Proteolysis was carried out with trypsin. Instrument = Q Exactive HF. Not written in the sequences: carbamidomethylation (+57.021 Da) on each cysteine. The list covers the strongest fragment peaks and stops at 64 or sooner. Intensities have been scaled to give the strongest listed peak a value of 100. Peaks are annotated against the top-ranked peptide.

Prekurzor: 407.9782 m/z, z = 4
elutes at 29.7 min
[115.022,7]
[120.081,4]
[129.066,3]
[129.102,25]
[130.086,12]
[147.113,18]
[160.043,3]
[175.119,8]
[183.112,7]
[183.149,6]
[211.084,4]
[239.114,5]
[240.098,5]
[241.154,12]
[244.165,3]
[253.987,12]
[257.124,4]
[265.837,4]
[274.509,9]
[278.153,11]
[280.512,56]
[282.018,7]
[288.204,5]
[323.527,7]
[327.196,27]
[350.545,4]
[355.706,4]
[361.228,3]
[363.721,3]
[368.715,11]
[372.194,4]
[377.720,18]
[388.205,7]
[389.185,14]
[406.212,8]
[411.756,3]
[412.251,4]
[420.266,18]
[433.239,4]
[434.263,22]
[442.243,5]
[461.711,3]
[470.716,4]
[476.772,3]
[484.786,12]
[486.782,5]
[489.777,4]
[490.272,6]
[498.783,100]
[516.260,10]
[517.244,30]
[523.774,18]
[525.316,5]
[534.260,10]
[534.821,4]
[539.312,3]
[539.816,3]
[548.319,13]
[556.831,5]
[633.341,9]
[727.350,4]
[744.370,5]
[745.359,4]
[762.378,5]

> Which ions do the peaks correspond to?
y1	147.113
y2	278.153
y3	406.212
y5	633.341
y6	762.378
b5++	327.196
b6++	377.720
b7++	434.263
b8++	498.783
b9++	548.319
y1-H2O	129.102
y1-NH3	130.086
y3-NH3	389.185
y4-H2O	516.260
y4-NH3	517.244
y6-H2O	744.370
y6-NH3	745.359
b6-H2O++	368.715
b8-H2O++	489.777
b8-NH3++	490.272
b9-H2O++	539.312
internal QQ	257.124
b9-H2O++ iso1	539.816

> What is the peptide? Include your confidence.
RRKPDTIEVQQMK (very high, 99%)

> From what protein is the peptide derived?
Moesin (MSN, P26038), residues 294 to 306 (shared; other genes: 2).